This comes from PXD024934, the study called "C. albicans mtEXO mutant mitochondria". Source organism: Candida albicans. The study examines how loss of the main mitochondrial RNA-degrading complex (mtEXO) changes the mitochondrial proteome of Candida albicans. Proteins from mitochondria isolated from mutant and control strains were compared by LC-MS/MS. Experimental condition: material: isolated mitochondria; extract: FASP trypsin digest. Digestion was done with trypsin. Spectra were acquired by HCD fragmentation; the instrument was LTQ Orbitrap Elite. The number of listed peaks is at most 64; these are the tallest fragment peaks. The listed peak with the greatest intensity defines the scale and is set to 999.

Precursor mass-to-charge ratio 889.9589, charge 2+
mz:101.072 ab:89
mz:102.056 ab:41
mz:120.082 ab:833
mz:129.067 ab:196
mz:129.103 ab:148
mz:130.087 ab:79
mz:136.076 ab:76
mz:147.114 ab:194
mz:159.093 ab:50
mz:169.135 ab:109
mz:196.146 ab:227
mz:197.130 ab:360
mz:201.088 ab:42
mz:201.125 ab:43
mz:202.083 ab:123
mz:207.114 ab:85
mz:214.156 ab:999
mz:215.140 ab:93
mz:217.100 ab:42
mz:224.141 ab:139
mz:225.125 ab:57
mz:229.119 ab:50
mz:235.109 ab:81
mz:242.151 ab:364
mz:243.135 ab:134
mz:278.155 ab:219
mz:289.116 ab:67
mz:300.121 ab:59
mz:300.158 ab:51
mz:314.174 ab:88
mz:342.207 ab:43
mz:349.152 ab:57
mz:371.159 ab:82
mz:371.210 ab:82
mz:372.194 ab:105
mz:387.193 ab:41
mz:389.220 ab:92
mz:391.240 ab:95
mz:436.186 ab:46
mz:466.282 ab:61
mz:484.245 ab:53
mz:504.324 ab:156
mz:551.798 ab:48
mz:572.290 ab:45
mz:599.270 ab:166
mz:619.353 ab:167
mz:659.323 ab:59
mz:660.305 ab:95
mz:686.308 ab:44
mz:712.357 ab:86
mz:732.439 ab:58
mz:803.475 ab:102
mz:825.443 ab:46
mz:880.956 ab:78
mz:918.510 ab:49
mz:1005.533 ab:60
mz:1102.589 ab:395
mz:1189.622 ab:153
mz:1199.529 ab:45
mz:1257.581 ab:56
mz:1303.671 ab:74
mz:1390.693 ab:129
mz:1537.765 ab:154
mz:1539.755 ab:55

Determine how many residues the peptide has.
16 amino acid residues.

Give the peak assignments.
y1 +K at 147.114, y2 +M at 278.155, y3 +L at 391.240, y4 +L at 504.324, y5 +D at 619.353, y6 +I at 732.439, y7 +A at 803.475, y8 +D at 918.510, y9 +S at 1005.533, y10 +P at 1102.589, y10^2 at 551.798, y11 +S at 1189.622, y12 +N at 1303.671, y13 +S at 1390.693, y14 +F at 1537.765, b2 +QI at 242.151, b3 +F at 389.220, y1-18 at 129.103, y1-17 at 130.087, b2-18 at 224.141, b2-17 at 225.125, b3-18 at 371.210, b3-17 at 372.194, b5-18 at 572.290, b6-18 at 659.323, b6-17 at 660.305, b12-18 at 1257.581, a1 at 101.072, a2 at 214.156, precursor-18^2 at 880.956, internal ID-28 at 201.125, internal SN at 202.083, internal FS-28 at 207.114, internal FS-18 at 217.100, internal ID at 229.119, internal FS at 235.109, internal SNS at 289.116, internal PSD at 300.121, internal DAI at 300.158, internal IDL at 342.207, internal FSN at 349.152, internal PSDA at 371.159, internal SDAI at 387.193, internal FSNS at 436.186, internal PSDAI at 484.245, internal PSDAID at 599.270, immonium F at 120.082

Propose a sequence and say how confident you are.
QIFSNSPSDAIDLLMK
P(correct): 99%
Alternative assignments: none close

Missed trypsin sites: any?
There are none.

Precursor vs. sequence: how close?
The error is +6.3 ppm, given a calculated m/z of 889.9533.